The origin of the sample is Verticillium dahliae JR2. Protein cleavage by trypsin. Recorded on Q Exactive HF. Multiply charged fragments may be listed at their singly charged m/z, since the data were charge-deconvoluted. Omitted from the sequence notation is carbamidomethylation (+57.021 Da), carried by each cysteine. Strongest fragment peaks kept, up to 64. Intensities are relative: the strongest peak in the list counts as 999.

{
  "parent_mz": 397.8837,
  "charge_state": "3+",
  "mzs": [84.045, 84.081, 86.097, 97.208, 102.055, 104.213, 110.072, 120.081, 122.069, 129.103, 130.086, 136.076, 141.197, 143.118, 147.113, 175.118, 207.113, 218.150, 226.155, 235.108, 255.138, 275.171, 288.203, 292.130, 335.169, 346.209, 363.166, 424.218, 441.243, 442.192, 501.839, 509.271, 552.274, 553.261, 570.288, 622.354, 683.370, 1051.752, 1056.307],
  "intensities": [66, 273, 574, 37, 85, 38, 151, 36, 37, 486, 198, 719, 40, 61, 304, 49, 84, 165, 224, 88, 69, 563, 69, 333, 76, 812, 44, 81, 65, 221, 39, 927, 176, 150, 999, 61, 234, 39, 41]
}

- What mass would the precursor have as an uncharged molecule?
  (m/z − 1.00728) × 3 = 1190.629 Da.

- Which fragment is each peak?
  y_1 +K 147.113, y_2 +A 218.150, y_3 +G 275.171, y_4 +A 346.209, y_5 +Y 509.271, y_5(2+) 255.138, y_6 +L 622.354, b_2 +KP 226.155, b_4 +TN 441.243, b_5 +E 570.288, b_6 +L 683.370, y_1-H2O 129.103, y_1-NH3 130.086, b_4-NH3 424.218, b_5-H2O 552.274, b_5-NH3 553.261, internal-YA-CO 207.113, internal-YA 235.108, internal-YAG 292.130, internal-YAGA 363.166, internal-PTNE 442.192, immonium E-H2O 84.045, immonium K-NH3 84.081, immonium L/I 86.097, immonium E 102.055, immonium Y 136.076

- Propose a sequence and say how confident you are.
  KPTNELYAGAK - 99%

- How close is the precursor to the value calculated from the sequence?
  The error is -0.2 ppm relative to the theoretical m/z of 397.8838.

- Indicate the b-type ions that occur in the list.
  b2, b4, b5 and b6.

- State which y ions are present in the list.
  y1, y2, y3, y4, y5 and y6.